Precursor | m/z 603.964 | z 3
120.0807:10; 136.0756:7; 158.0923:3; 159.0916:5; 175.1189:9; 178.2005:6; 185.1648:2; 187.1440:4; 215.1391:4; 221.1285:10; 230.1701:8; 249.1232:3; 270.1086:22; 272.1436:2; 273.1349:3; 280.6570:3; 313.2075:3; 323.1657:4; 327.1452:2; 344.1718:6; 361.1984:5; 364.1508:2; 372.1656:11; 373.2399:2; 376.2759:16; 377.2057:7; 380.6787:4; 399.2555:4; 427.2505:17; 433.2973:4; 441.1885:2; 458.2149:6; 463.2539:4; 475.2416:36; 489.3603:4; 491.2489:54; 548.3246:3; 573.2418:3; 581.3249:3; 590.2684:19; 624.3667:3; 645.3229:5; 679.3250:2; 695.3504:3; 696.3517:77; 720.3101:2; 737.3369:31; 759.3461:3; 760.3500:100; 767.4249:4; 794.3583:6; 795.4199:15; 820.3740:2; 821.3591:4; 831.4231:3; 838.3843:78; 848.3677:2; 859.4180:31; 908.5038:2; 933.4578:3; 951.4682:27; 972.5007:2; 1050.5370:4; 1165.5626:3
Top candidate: [TMT6plex]-M[Oxidation]NPGDVITFDNWR
Conf.: secure
Not ruled out: nothing close
Formula: C77[13C]4H121N20[15N]O24S | Calculated mass: 1808.8719 Da | Bonds covered: 11 of 12 | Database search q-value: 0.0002 | From protein: Gamma-butyrobetaine dioxygenase (Bbox1, Q924Y0) | Residues: 332-344 | Species: Mus musculus | Stretches of unproven order: P3-G4
Peak labels: [(120.0807, "immonium F"), (158.0923, "y1-NH3"), (159.0916, "immonium W"), (175.1189, "y1"), (187.1440, "IT-CO internal"), (215.1391, "IT internal"), (221.1285, "TF-CO internal"), (230.1701, "intact tag"), (249.1232, "TF internal"), (270.1086, "PGD internal"), (344.1718, "y2-NH3"), (361.1984, "y2"), (364.1508, "TFD internal"), (377.2057, "b1"), (427.2505, "b2-CH4SO"), (458.2149, "y3-NH3"), (463.2539, "a2"), (475.2416, "y3"), (491.2489, "b2"), (573.2418, "y4-NH3"), (581.3249, "b4-CH4SO"), (590.2684, "y4"), (645.3229, "b4"), (696.3517, "b5-CH4SO"), (720.3101, "y5-NH3"), (737.3369, "y5"), (760.3500, "b5"), (795.4199, "b6-CH4SO"), (820.3740, "y6-H2O"), (821.3591, "y6-NH3"), (831.4231, "a6"), (838.3843, "y6"), (859.4180, "b6"), (908.5038, "b7-CH4SO"), (933.4578, "y7-H2O"), (951.4682, "y7"), (972.5007, "b7"), (1050.5370, "y8"), (1165.5626, "y9")]

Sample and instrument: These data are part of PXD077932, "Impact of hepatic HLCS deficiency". Taxonomy: Mus musculus. Experimental condition: run type: fraction series; material: liver; genotype: Hlcs floxed; time: 24 h fasted; tmt mix: eGFP-injected control and iCre-injected Hlcs liver knockout; fraction: 1. Cleavage enzyme: trypsin. Precursors were fragmented using HCD; instrument: Orbitrap Fusion Lumos.